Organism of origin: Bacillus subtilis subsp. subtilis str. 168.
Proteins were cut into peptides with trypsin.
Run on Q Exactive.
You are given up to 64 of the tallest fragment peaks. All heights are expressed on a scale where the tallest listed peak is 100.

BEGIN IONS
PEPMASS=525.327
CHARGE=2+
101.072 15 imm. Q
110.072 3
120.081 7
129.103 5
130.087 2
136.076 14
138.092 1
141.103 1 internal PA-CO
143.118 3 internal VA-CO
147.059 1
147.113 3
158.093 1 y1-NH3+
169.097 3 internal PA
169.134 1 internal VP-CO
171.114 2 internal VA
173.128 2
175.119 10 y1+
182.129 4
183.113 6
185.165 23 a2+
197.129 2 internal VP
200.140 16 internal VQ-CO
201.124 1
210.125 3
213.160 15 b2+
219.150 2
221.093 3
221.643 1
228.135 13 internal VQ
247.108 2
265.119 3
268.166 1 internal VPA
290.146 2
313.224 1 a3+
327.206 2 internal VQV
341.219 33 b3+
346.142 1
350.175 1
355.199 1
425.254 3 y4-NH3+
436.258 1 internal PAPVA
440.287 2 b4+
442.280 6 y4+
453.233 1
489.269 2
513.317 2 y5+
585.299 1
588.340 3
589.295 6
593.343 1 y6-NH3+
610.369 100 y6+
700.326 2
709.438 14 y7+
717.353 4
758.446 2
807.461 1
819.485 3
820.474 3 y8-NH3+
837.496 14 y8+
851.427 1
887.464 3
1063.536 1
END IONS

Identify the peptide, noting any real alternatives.
1. LVQVPAPVAR, 99%

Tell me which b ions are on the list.
b2, b3 and b4.